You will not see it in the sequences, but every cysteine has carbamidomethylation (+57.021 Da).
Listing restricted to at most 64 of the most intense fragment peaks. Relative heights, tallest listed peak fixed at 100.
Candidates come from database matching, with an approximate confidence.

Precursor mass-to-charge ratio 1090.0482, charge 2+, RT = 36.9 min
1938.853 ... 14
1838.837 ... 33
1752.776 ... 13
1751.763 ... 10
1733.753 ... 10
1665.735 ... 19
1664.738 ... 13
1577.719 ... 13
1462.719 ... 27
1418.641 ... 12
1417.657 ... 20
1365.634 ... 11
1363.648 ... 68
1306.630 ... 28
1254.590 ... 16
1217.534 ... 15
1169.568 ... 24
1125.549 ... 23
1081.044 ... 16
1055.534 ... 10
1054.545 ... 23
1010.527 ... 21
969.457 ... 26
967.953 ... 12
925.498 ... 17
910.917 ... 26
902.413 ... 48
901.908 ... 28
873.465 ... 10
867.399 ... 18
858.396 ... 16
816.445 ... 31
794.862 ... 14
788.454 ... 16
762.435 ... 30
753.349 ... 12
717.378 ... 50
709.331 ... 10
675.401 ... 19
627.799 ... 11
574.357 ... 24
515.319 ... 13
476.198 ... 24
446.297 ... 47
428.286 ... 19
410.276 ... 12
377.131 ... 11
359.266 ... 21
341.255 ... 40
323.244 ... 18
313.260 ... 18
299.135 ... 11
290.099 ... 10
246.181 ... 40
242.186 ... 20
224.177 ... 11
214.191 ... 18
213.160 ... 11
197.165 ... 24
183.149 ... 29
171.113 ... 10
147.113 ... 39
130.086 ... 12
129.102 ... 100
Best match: KIVSSSDVGHDEYSTQSLVK
Confidence in the match: confident, 99%
Competing matches: none in contention
Formula: C93H151N25O35 | Monoisotopic mass: 2178.0804 Da | Precursor mass error: +0.6 ppm | Explained intensity: 81% | Bond coverage: 17 of 19 | Stretches of unproven order: K1-I2, S6-D7
Peak assignments:
m/z 147.11: y1
m/z 246.18: y2
m/z 359.27: y3
m/z 446.30: y4
m/z 574.36: y5
m/z 675.40: y6
m/z 762.44: y7
m/z 925.50: y8
m/z 1054.55: y9
m/z 1169.57: y10
m/z 1306.63: y11
m/z 1363.65: y12
m/z 1462.72: y13
m/z 1838.84: y17
m/z 969.46: y18++
m/z 242.19: b2
m/z 341.26: b3
m/z 428.29: b4
m/z 515.32: b5
m/z 717.38: b7
m/z 816.45: b8
m/z 873.47: b9
m/z 1010.53: b10
m/z 1125.55: b11
m/z 1254.59: b12
m/z 627.80: b12++
m/z 1417.66: b13
m/z 709.33: b13++
m/z 867.40: b16++
m/z 910.92: b17++
m/z 129.10: y1-H2O
m/z 130.09: y1-NH3
m/z 224.18: b2-H2O
m/z 323.24: b3-H2O
m/z 410.28: b4-H2O
m/z 794.86: b15-NH3++
m/z 858.40: b16-H2O++
m/z 901.91: b17-H2O++
m/z 902.41: b17-NH3++
m/z 214.19: a2
m/z 313.26: a3
m/z 788.45: a8
m/z 1081.04: precursor-H2O++
m/z 213.16: int(IV)
m/z 290.10: int(SSD)
m/z 377.13: int(SSSD)

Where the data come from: Origin (species): Homo sapiens. Method used for fragmentation: HCD.